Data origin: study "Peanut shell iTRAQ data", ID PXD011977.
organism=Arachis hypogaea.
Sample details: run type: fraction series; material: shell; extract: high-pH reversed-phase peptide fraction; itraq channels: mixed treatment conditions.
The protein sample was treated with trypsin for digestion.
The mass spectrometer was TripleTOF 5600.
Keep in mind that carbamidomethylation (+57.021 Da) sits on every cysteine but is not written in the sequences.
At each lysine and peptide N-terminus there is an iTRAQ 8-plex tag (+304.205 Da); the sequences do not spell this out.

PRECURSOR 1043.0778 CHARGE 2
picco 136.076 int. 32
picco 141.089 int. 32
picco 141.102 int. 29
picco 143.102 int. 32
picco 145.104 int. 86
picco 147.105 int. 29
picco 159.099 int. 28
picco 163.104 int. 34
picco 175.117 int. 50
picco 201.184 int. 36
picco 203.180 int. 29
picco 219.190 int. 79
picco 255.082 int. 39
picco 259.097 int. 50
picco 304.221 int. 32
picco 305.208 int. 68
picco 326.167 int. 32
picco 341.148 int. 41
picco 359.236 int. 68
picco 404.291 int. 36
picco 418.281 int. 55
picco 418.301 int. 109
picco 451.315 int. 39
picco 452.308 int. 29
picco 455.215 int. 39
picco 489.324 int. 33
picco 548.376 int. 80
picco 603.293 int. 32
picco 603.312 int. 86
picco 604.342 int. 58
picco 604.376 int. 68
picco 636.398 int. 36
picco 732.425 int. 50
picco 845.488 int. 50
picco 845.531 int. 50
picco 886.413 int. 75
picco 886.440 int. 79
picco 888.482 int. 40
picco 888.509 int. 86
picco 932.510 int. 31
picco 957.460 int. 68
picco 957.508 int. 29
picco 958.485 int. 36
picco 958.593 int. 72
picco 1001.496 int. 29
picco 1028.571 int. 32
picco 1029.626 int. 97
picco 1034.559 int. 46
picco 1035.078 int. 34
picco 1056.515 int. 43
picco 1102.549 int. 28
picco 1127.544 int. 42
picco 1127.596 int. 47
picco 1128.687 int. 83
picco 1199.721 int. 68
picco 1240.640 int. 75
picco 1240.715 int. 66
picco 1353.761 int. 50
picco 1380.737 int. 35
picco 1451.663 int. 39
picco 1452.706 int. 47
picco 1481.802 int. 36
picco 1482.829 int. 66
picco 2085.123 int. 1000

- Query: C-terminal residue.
  That is arginine (R).

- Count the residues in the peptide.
  17 residues.

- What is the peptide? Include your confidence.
  LADQILAVAPADEDALR 99%

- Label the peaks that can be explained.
  175.117: y1, 359.236: y3, 603.312: y5, 886.440: y8, 957.460: y9, 1056.515: y10, 1240.640: y12, 1353.761: y13, 1481.802: y14, 418.301: b1, 732.425: b4, 845.488: b5, 958.593: b6, 1029.626: b7, 1128.687: b8, 1199.721: b9, 1482.829: b12, 1034.559: precursor-NH3^2